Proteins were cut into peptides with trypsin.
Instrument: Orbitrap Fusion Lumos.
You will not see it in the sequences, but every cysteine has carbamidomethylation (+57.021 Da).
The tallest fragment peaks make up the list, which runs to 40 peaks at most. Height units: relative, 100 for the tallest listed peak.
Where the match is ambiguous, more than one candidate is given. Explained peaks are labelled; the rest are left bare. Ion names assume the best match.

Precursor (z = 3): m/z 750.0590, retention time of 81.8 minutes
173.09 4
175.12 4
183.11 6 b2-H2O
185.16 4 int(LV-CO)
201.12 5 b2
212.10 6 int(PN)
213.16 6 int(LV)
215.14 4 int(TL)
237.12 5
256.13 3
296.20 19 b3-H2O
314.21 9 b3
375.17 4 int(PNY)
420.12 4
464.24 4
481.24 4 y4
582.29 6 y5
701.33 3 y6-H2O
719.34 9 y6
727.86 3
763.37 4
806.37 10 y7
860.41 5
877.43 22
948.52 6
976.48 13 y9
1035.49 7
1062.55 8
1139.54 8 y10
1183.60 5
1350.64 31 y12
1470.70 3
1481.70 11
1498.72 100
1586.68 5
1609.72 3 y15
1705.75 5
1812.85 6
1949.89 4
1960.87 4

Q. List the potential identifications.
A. VTLVLLDGSPNYVASHTGNYK 0.99

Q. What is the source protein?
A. Fatty acid synthase (g.38089, A0A1B6G8I5, Cuerna arida), residues 252 to 272.

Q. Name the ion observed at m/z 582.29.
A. Assignment for m/z 582.29: y5, i.e. the last 5 residues (TGNYK), charge 1+.

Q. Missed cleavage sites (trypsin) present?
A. There are none.

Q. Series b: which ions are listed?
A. b2 and b3.